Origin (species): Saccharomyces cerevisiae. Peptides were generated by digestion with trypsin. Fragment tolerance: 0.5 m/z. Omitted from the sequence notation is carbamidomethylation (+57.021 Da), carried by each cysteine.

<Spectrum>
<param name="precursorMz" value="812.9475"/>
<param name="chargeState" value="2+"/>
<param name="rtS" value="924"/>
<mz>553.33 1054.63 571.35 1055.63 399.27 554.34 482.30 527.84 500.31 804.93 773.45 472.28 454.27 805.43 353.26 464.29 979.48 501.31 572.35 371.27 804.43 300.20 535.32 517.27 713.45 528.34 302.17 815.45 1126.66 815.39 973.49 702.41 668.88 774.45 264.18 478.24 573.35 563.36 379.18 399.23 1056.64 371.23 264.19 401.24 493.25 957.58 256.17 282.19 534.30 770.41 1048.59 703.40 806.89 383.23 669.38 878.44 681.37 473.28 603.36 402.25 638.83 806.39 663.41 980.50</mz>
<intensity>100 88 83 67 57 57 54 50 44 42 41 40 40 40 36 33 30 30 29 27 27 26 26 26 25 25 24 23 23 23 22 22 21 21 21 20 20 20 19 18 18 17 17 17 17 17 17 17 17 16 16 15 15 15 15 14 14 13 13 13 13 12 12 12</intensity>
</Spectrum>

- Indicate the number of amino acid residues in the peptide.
  16 residues.

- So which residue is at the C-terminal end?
  Lysine, i.e. K.

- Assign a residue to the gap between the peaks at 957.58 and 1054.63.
  They sit 97.05 apart, and that matches proline (P) (residue mass 97.05).

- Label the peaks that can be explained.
  282.19 = b3-H2O, 300.20 = b3, 371.27 = a4, 399.27 = b4, 472.28 = a5, 482.30 = b5-H2O, 500.31 = b5, 527.84 = y10^2, 553.33 = b6-H2O, 563.36 = y11^2, 571.35 = b6, 572.35 = b6 iso1, 573.35 = y5, 663.41 = y13^2, 702.41 = y6, 773.45 = y7, 774.45 = y7 iso1, 804.93 = precursor-NH3^2, 957.58 = y9, 1054.63 = y10, 1055.63 = y10 iso1

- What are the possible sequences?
  1. EAVVTAPAIAEQQGLK	near certain, 99%

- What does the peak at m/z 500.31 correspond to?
  At m/z 500.31 the ion is b5, which denotes the first 5 residues (EAVVT), charge 1+.

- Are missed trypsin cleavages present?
  It has none.

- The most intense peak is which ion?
  m/z 553.33 represents b6-H2O, namely the first 6 residues (EAVVTA), charge 1+ after loss of water.

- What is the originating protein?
  Membrane-anchored lipid-binding protein LAM5 (LAM5, P43560), residues 615 to 630.